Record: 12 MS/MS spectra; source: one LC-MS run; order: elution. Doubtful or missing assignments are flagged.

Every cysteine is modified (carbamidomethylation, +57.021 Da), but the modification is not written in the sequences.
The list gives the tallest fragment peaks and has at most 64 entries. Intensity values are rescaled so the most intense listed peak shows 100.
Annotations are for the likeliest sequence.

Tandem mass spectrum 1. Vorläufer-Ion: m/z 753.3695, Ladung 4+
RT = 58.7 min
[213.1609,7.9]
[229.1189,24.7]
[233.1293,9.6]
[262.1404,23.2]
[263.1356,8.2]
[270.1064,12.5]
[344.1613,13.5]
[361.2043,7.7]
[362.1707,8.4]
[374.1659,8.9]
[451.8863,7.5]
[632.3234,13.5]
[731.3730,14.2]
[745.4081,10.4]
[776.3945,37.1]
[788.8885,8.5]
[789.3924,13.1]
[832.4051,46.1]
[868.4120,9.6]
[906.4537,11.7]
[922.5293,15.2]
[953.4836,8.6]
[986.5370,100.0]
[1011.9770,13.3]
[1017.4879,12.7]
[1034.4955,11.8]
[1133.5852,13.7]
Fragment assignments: 262.1404: y_2 +DK | 361.2043: y_3 +V | 906.4537: y_8 | 1034.4955: y_9 +Q | 731.3730: y_13^2 | 788.8885: y_14^2 +N[+0.9840] | 832.4051: y_15^2 +S | 229.1189: b_2 +EV | 789.3924: b_7 | 1017.4879: y_9-NH3 | 344.1613: PYT-H2O internal | 362.1707: PYT internal
Proposed sequence: EVVSNPYTVGETASN[+0.9840]GEKLQNQTTTVDK (85%)
Mass error: +2.5 ppm
Share of listed intensity explained: 41%
Cleavages seen: 9 of 27
Source protein: Glucosyltransferase-I (gtfB, P08987)
Organism: Streptococcus mutans

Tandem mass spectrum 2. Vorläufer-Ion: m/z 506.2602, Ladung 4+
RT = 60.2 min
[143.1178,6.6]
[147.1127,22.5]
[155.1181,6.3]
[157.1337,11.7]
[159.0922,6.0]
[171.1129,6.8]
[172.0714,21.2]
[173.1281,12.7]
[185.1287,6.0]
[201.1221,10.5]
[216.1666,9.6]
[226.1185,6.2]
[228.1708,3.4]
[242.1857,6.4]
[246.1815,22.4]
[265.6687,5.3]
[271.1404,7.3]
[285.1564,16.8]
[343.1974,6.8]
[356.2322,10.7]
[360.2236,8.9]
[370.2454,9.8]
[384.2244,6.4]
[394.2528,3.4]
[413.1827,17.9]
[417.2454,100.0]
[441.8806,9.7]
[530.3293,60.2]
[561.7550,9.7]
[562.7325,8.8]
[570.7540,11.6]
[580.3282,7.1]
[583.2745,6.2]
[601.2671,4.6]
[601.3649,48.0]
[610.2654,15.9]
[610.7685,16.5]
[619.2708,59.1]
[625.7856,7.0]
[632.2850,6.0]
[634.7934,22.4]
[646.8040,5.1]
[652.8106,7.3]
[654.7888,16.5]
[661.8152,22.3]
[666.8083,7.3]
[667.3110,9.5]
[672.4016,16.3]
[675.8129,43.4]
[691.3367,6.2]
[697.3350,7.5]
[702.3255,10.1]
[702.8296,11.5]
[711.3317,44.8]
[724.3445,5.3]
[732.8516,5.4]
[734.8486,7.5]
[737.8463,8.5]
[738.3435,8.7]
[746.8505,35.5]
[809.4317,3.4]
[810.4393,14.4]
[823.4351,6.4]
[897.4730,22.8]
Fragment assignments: 147.1127: y_1 +K | 246.1815: y_2 +V | 360.2236: y_3 +N | 417.2454: y_4 +G | 530.3293: y_5 +L | 265.6687: y_5^2 | 601.3649: y_6 +A | 672.4016: y_7 +A | 634.7934: y_12^2 | 691.3367: y_13^2 +L | 734.8486: y_14^2 +S | 242.1857: b_2 +LK | 370.2454: b_3 +Q | 619.2708: b_11^2 | 675.8129: b_12^2 +I | 711.3317: b_13^2 +A | 746.8505: b_14^2 +A | 228.1708: y_2-H2O | 343.1974: y_3-NH3 | 625.7856: y_12-H2O^2 | 610.2654: b_11-H2O^2 | 666.8083: b_12-H2O^2 | 702.3255: b_13-H2O^2 | 737.8463: b_14-H2O^2 | 738.3435: b_14-NH3^2 | 143.1178: LG-CO internal | 157.1337: IA-CO internal | 171.1129: LG internal | 172.0714: GN internal | 173.1281: SL-CO internal | 185.1287: IA internal | 201.1221: SL internal | 226.1185: QP internal | 271.1404: GNV internal | 285.1564: LGN internal | 384.2244: LGNV internal | 610.7685: b_11-H2O^2 13C | 667.3110: b_12-H2O^2 13C | 702.8296: b_13-H2O^2 13C
Proposed sequence: LKQPSSLSQDDIAALGNVK + a calcium ion in place of two protons (+37.947 Da) (site open) (90%)
Source protein: Glucosyltransferase-SI (gtfC, P13470)
Organism: Streptococcus mutans

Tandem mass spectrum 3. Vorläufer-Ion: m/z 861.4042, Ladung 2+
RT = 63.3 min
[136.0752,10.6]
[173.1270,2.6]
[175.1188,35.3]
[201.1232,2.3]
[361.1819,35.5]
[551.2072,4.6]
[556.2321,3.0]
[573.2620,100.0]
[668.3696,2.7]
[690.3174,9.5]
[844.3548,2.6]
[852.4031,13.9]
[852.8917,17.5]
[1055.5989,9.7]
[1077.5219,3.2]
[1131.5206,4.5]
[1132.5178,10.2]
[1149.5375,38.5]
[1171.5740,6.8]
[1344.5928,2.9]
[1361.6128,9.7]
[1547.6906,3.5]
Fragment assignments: 175.1188: y_1 +R | 361.1819: y_3 +AD | 573.2620: y_5 +PD | 551.2072: b_5 | 1149.5375: b_11 | 1361.6128: b_13 +PD | 1547.6906: b_15 +AD | 556.2321: y_5-NH3 | 1131.5206: b_11-H2O | 1132.5178: b_11-NH3 | 1344.5928: b_13-NH3 | 852.4031: precursor-H2O^2 | 852.8917: precursor-NH3^2
Proposed sequence: QVDADVLVATDPDADR and a sodium ion in place of a proton (+21.982 Da), position not fixed by the fragments (40%)

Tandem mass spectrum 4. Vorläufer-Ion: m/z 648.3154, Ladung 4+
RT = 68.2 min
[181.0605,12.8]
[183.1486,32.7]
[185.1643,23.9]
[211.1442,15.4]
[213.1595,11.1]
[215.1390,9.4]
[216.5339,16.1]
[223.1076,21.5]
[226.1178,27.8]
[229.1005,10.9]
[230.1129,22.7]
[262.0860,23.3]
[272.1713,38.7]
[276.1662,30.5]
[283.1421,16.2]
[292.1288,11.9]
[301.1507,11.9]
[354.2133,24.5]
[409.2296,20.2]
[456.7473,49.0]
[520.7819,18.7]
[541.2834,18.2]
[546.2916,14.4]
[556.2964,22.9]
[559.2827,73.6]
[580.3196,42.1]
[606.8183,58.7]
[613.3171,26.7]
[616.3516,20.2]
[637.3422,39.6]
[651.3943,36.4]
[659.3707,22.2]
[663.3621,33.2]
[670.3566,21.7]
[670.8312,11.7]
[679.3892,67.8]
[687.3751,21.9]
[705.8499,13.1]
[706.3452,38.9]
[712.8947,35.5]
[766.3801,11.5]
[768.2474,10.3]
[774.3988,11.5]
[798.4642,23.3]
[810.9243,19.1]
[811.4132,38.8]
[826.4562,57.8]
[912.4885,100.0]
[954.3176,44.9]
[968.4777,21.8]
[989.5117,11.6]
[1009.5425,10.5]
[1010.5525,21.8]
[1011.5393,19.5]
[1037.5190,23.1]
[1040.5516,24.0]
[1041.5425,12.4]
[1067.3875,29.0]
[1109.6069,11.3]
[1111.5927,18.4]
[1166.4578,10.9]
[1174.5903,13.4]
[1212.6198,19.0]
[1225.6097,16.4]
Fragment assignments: nothing assigned
Proposed sequence: unknown

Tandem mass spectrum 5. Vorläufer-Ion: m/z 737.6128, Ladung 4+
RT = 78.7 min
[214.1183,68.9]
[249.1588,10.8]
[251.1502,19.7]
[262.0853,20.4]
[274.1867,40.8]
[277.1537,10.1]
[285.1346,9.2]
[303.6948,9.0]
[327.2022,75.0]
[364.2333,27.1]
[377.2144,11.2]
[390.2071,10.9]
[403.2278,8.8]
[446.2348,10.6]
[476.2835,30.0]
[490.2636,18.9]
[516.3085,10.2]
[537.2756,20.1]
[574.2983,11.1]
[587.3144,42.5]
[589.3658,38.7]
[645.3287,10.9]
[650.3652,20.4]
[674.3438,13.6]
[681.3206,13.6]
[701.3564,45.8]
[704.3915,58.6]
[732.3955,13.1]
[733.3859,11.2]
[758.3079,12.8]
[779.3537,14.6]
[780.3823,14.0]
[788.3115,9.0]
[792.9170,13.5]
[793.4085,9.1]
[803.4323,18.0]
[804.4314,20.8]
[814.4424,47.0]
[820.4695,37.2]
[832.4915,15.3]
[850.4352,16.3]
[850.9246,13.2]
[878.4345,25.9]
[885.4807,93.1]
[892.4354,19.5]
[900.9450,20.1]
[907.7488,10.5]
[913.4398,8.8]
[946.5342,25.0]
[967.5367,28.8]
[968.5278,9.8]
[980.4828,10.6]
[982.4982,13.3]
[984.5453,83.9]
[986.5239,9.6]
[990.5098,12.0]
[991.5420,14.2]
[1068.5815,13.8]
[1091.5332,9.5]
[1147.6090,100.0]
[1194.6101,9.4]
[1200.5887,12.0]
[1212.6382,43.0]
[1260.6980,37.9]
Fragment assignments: nothing assigned
Proposed sequence: not identified

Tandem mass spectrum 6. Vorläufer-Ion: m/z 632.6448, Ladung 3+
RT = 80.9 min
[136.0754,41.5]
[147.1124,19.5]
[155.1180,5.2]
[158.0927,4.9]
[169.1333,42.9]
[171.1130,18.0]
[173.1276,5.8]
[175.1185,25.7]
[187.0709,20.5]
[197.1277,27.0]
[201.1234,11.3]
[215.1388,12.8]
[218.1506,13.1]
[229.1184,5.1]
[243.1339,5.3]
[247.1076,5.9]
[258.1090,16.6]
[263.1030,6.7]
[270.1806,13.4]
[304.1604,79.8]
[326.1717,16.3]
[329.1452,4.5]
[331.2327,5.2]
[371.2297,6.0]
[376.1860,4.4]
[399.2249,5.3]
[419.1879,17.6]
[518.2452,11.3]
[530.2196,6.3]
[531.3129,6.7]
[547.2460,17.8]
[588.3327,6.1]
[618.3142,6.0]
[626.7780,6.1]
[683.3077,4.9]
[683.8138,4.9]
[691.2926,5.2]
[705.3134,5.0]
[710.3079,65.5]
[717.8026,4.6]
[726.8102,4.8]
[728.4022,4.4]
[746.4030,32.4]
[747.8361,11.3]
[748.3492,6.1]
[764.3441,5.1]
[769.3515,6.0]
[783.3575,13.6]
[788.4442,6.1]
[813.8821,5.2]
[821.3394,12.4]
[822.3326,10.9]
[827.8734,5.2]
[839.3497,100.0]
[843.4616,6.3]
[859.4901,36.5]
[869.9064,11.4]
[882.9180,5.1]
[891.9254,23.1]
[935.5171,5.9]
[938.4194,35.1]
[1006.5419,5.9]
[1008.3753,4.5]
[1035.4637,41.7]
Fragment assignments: 147.1124: y_1 +K | 218.1506: y_2 +A | 331.2327: y_3 +L | 531.3129: y_5 +EA | 764.3441: y_14^2 | 813.8821: y_15^2 +V | 891.9254: y_17^2 +GV | 171.1130: b_2 +IG | 270.1806: b_3 +V | 201.1234: y_2-NH3 | 705.3134: y_13-NH3^2 | 882.9180: y_17-H2O^2
Proposed sequence: IGVVTVLEGENTDEALAK + a calcium ion in place of two protons (+37.947 Da) (site open) (40%)

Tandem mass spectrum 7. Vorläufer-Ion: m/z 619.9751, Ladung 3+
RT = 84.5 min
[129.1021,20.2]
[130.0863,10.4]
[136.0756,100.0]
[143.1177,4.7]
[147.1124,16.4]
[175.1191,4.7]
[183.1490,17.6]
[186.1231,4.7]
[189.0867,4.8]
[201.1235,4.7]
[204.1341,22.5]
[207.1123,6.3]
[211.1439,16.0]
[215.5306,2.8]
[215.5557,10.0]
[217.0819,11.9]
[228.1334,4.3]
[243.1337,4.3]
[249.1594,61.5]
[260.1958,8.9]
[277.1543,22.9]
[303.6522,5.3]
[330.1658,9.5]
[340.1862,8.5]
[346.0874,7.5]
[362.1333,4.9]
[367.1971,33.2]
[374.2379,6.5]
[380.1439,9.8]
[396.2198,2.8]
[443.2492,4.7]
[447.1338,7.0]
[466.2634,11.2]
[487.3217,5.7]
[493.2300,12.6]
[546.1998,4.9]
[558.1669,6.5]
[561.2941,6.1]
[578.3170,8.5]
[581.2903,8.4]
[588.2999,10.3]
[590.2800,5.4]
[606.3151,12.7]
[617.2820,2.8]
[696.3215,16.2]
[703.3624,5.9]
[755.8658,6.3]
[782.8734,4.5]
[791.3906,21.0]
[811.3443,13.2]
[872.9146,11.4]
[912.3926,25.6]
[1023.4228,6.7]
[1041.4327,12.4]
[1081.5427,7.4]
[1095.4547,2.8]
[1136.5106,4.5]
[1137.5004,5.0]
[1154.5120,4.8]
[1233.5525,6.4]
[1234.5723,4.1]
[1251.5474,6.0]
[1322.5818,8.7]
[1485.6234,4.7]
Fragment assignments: 147.1124: y_1 +K | 260.1958: y_2 +L | 374.2379: y_3 +N | 487.3217: y_4 +L | 1081.5427: y_9 | 755.8658: y_13^2 | 791.3906: y_14^2 +A | 872.9146: y_15^2 +Y | 277.1543: b_2 +IY | 129.1021: y_1-H2O | 130.0863: y_1-NH3 | 782.8734: y_14-NH3^2 | 249.1594: a_2 | 362.1333: LD[+21.9819]E-H2O internal | 380.1439: LD[+21.9819]E internal | 136.0756: immonium Y
Proposed sequence: IYASNDLDENTILNLK with a sodium ion in place of a proton (+21.982 Da); the site is not settled (90%)
Source protein: Nicotinate phosphoribosyltransferase (IGS65_005590, A0AAX1K0Z5)
Organism: Streptococcus mutans

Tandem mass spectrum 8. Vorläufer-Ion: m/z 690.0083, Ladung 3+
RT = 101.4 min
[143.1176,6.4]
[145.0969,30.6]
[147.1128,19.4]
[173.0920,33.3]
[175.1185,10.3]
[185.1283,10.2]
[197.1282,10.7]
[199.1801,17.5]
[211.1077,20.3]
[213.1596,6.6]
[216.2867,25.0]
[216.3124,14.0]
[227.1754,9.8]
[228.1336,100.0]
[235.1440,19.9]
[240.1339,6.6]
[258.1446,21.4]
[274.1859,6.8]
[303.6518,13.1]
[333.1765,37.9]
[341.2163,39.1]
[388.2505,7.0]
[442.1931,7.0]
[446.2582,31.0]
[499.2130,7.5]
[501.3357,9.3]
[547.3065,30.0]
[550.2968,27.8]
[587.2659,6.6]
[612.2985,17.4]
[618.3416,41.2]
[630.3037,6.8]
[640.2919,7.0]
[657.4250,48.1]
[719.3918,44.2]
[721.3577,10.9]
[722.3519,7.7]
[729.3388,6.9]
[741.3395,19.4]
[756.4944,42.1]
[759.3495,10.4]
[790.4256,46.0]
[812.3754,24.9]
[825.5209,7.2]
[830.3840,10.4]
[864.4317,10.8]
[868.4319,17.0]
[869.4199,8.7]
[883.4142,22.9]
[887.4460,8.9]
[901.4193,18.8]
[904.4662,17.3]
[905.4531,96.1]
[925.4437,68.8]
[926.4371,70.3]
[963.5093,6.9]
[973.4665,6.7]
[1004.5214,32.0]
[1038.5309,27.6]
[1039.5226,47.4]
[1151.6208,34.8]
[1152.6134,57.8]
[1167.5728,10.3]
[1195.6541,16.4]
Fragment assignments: 147.1128: y_1 +K | 333.1765: y_3 +GE | 446.2582: y_4 +I | 547.3065: y_5 +T | 618.3416: y_6 +A | 719.3918: y_7 +T | 790.4256: y_8 +A | 905.4531: y_9 +N[+0.9840] | 1004.5214: y_10 +V | 1167.5728: y_11 +Y | 173.0920: b_2 +TA | 630.3037: b_7 | 759.3495: b_8 +E | 830.3840: b_9 +A | 901.4193: b_10 +A | 258.1446: y_2-H2O | 887.4460: y_9-H2O | 499.2130: b_6-H2O | 612.2985: b_7-H2O | 741.3395: b_8-H2O | 812.3754: b_9-H2O | 883.4142: b_10-H2O | 145.0969: a_2
Proposed sequence: TAAGDTLEAAYVN[+0.9840]ATATIGEK (98%)
Mass error: +1.1 ppm
Share of listed intensity explained: 41%
Cleavages seen: 14 of 20
Source protein: Elongation factor Ts (tsf, Q8DS12)
Organism: Streptococcus mutans

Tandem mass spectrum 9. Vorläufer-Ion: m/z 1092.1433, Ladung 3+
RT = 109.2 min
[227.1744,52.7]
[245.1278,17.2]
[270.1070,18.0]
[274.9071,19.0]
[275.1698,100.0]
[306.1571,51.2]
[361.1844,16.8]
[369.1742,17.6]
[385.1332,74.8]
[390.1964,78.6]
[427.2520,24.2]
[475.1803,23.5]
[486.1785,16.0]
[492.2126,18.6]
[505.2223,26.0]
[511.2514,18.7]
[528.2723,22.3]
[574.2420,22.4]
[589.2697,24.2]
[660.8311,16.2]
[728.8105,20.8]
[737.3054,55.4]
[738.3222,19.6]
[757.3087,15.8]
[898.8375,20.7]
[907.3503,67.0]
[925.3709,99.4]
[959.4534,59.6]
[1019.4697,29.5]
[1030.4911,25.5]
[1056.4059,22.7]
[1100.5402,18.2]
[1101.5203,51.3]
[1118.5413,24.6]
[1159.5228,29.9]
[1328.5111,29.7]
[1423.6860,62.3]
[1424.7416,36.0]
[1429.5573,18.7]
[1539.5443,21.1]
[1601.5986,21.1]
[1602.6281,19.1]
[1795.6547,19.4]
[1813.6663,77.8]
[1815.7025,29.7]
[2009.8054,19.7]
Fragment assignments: 275.1698: y_3 +GAK | 390.1964: y_4 +N[+0.9840] | 505.2223: y_5 +D | 737.3054: y_7 +TM | 925.3709: y_9 +GM | 1056.4059: y_10 +M | 1328.5111: y_13 +GTN | 1429.5573: y_14 +T | 1601.5986: y_16 +GD | 1813.6663: y_18 +PD | 907.3503: y_18^2 | 2009.8054: y_20 +PV | 492.2126: b_4 | 1019.4697: b_9 | 1118.5413: b_10 +V | 1795.6547: y_18-H2O | 898.8375: y_18-NH3^2 | 475.1803: b_4-NH3 | 574.2420: b_5-NH3 | 1100.5402: b_10-H2O | 1101.5203: b_10-NH3 | 245.1278: FP internal | 270.1070: PDG internal | 361.1844: NVF internal | 369.1742: VPDG internal | 385.1332: PDGD internal | 486.1785: PDGDT internal
Proposed sequence: QAEYVNSLNVFPVPDGDTGTNMGMTMDN[+0.9840]GAK (90%)
Mass error: -5.6 ppm
Share of listed intensity explained: 64%
Cleavages seen: 14 of 30
Source protein: DAK2 domain-containing protein (IGS65_006665, A0AAX1K0X4)
Organism: Streptococcus mutans

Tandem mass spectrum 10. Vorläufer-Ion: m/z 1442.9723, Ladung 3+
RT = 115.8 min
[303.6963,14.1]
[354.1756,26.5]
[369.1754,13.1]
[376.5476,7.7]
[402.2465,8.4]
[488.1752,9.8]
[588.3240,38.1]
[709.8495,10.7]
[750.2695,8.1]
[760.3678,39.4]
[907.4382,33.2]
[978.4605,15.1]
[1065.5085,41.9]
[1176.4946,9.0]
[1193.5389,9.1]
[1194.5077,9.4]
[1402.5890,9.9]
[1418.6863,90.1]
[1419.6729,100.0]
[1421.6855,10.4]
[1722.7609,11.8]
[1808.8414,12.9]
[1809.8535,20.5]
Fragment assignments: 402.2465: y_3 +NLR | 588.3240: y_4 +W | 760.3678: y_6 +GD | 907.4382: y_7 +F | 978.4605: y_8 +A | 1065.5085: y_9 +S | 1418.6863: y_12 +PQQ | 709.8495: y_12^2 | 1808.8414: y_16 | 488.1752: b_4-NH3 | 750.2695: b_6-NH3 | 354.1756: PQQ internal | 369.1754: PAAE internal | 1809.8535: y_16 13C
Proposed sequence: QNFDFDLNESPEMPAAEPQQTQSSSEPQQSAFGDWNLR selected as M+1 (45%); QN[+0.9840]FDFDLNESPEMPAAEPQQTQSSSEPQQSAFGDWNLR (5%)
The extra dalton could be deamidation or an isotope peak.

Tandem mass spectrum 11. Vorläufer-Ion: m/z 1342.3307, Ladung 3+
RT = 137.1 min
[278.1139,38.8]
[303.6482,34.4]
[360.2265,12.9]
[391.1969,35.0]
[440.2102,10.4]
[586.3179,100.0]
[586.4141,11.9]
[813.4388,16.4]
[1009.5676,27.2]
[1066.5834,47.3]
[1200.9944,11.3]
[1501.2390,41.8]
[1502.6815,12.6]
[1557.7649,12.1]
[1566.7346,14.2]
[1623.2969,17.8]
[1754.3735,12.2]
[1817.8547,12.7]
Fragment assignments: 360.2265: y_3 +NVK | 586.3179: y_5 +PE | 813.4388: y_7 +NL | 1009.5676: y_9 +PV | 1066.5834: y_10 +G | 1501.2390: y_28^2 | 278.1139: b_2 +NY | 391.1969: b_3 +L | 440.2102: PENV internal
Proposed sequence: NYLGADFLEPANEEEAREIFSASFGSLGPVNLPENVK selected as M+1 (60%)

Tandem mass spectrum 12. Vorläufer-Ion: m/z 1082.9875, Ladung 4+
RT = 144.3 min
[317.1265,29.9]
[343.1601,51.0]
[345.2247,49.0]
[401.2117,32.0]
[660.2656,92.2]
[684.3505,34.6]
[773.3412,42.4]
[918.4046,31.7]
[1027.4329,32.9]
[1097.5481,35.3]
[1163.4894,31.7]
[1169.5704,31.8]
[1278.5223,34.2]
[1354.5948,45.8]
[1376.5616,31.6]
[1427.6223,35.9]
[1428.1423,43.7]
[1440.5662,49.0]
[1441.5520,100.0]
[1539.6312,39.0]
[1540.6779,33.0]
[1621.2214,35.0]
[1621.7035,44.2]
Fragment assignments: 345.2247: y_3 +VAR | 684.3505: y_6 +SHD | 918.4046: y_8 +SM[+15.9949] | 1440.5662: y_12 | 1539.6312: y_13 +V | 1427.6223: y_25^2 | 1621.2214: y_29^2 | 343.1601: b_3 +NLD | 660.2656: b_6 +MDA | 773.3412: b_7 +L | 1621.7035: b_16 | 1376.5616: y_12-CH4SO | 317.1265: GMQ internal
Proposed sequence: NLDMDALGASVGMQAFANNIIEHAAYAVYDEDSM[+15.9949]SHDVAR selected as M+1 (45%); NLDMDALGASVGMQAFAN[+0.9840]NIIEHAAYAVYDEDSM[+15.9949]SHDVAR (20%); NLDMDALGASVGMQAFANN[+0.9840]IIEHAAYAVYDEDSM[+15.9949]SHDVAR (20%)
The extra dalton could be deamidation or an isotope peak.
Source protein: Cyclic-di-AMP phosphodiesterase (IGS65_007480, A0AAX1K1C2)
Organism: Streptococcus mutans

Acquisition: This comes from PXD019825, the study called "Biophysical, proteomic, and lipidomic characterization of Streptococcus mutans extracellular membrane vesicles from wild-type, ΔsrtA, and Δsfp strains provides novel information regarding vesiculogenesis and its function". Sample from Streptococcus mutans serotype C. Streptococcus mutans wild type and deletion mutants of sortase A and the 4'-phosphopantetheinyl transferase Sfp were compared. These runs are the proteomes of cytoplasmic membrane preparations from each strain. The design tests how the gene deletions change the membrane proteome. Protein cleavage by trypsin. Note that the instrument was Q Exactive HF.